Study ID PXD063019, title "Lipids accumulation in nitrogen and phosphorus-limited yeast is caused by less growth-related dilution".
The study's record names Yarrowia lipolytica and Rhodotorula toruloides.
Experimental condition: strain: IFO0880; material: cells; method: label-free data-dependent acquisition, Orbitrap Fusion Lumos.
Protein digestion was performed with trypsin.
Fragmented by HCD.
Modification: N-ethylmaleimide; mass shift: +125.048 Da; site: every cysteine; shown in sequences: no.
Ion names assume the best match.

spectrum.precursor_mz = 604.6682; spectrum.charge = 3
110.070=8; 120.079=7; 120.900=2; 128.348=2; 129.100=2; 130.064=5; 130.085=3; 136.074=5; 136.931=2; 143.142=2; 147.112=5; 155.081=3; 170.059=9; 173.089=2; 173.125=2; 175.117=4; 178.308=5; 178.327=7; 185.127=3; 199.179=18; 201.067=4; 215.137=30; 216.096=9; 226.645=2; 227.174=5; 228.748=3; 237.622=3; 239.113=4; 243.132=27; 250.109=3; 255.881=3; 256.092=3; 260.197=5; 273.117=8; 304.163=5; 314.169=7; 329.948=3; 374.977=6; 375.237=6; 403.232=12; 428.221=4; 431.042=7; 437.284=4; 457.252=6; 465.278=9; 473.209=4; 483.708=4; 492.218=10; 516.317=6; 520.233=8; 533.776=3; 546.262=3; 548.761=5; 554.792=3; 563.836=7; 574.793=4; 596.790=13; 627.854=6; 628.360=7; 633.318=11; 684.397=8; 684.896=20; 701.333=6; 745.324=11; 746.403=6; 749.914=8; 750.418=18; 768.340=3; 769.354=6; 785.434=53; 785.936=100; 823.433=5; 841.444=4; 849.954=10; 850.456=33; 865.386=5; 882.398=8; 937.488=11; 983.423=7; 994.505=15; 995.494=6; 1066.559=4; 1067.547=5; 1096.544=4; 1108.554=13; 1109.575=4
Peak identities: 785.434 y7, 215.137 a2, 243.132 b2, 849.954 y15(2+), 684.397 y12(2+), 749.914 y13(2+), 628.360 y11(2+)+i, 314.169 b3, 627.854 y11(2+), 147.112 y1, 260.197 y2, 841.444 y15-17(2+), 130.085 y1-17, 129.100 y1-18
Putative IDs: {"LEAMLEALRPGLEELK": "99%"}
Theoretical neutral mass: 1810.9863 Da | Precursor error: -1.9 ppm | Intensity explained: 24% | Cleavages seen: 8 of 15 | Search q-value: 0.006 | Measured neutral mass: 1810.983 Da